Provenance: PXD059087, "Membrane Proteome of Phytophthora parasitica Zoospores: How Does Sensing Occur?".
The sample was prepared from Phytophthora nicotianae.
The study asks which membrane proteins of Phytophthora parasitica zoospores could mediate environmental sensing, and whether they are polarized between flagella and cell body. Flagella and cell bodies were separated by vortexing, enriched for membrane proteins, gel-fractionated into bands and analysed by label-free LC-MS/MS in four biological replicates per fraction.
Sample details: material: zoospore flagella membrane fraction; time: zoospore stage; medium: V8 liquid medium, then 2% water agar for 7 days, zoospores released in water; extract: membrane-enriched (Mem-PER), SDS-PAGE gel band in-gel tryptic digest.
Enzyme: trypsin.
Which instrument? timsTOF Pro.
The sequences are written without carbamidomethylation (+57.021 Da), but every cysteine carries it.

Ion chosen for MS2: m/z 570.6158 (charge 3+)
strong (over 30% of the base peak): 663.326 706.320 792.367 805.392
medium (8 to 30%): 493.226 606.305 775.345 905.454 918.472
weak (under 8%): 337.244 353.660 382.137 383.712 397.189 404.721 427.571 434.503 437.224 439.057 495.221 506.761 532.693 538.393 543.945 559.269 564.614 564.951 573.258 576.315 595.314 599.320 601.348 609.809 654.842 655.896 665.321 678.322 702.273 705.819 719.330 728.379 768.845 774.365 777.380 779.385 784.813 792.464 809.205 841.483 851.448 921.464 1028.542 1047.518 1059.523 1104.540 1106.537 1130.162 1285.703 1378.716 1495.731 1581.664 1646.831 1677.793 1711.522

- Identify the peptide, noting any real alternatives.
  IHDEPNVLEGLM(+15.99)GNR
How sure: very high, 99%
Alternative assignments: n/a

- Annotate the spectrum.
  y4 (493.226) | y5 (606.305) | y6 (663.326) | y7 (792.367) | y8 (905.454) | b4 (495.221) | b6 (706.320) | b6 2+ (353.660) | b7 (805.392) | b8 (918.472) | b9 (1047.518) | b10 (1104.540) | y7-H2O (774.365) | y7-NH3 (775.345) | a6 (678.322) | p-H2O 3+ (564.614) | internal HDE (382.137)

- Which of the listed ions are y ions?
  y4, y5, y6, y7 and y8.